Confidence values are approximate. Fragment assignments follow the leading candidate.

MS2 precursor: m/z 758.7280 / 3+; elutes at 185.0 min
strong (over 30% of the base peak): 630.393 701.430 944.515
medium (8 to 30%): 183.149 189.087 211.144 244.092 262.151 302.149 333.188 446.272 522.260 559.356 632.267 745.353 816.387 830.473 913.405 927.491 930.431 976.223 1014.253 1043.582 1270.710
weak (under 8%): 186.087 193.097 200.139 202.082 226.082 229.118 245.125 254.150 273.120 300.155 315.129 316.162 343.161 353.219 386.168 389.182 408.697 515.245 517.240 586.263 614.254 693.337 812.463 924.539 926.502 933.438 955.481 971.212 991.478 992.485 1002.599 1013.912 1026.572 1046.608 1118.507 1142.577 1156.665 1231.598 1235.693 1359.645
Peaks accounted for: 186.087 AN internal, 189.087 b_2, 226.082 NE-H2O internal, 229.118 DL internal, 244.092 NE internal, 245.125 y_2-NH3, 262.151 y_2, 300.155 ADL internal, 302.149 PGF internal, 315.129 NEA internal, 316.162 y_3-NH3, 333.188 y_3, 343.161 b_4, 386.168 NEAA internal, 389.182 PGFS internal, 446.272 y_4, 517.240 PGFSGA internal, 559.356 y_5, 630.393 y_6, 701.430 y_7, 812.463 y_8-H2O, 830.473 y_8, 926.502 y_9-H2O, 927.491 y_9-NH3, 933.438 b_10, 944.515 y_9, 1043.582 y_10, 1118.507 b_12, 1156.665 y_11, 1231.598 b_13, 1270.710 y_12
Top candidate: STPGFSGADLANLVNEAALLASR
Confidence: confident, 99%
PTMs: none | Chemical formula: C98H160N28O34 | Theoretical neutral mass: 2273.1652 Da | Mass error: -1.3 ppm | Share of listed intensity explained: 65% | Backbone bonds with an ion: 14 of 22 | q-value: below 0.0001 | Source protein: ATP-dependent zinc metalloprotease FtsH (ftsH-2, Q8KFM5) | Species: Chlorobaculum tepidum | Residues whose order the peaks leave open: S1-T2, P3-G4, F5-L10, S22-R23

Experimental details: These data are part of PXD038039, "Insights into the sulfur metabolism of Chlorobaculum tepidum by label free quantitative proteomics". The sample material stems from Chlorobaculum tepidum TLS. Sample conditions: material: whole cell lysate; time: 20 hours post incubation. Protease for the digest: trypsin. Fragmentation was done with HCD.